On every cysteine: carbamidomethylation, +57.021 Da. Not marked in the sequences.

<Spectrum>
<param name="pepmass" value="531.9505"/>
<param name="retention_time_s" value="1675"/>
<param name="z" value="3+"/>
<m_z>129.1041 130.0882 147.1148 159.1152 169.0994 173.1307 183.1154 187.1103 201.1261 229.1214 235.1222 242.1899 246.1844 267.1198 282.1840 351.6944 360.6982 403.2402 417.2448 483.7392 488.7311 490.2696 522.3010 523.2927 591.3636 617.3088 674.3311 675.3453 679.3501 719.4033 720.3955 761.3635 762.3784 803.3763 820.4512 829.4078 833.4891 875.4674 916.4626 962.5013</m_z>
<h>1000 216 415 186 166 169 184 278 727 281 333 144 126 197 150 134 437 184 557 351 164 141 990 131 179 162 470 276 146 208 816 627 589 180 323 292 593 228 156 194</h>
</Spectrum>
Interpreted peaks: 617.3088 [y(5)], 674.3311 [y(6) +G], 761.3635 [y(7) +S], 360.6982 [b(6)^2], 351.6944 [b(6)-H2O^2]
Putative peptide: HRLPSELSGGEQQR [fairly high]
Formula: C65H108N24O23
Theoretical neutral mass: 1592.8019 Da
Precursor error: +17.4 ppm
Intensity explained: 14%
Cleavages seen: 4 of 13
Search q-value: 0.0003
Measured neutral mass: 1592.830 Da
Order not fixed by the main ion series: H1-E6, G10-R14

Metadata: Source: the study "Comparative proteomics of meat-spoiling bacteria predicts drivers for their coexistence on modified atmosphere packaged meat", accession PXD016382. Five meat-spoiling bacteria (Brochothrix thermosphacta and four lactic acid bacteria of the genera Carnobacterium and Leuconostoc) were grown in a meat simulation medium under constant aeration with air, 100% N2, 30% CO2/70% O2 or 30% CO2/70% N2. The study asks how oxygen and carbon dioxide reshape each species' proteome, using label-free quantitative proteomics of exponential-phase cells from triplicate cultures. Sample conditions: material: bacterial cells; medium: meat simulation medium; time: exponential growth phase. Digestion: trypsin. Peptides were fragmented with HCD and the spectra were recorded on Q Exactive HF-X.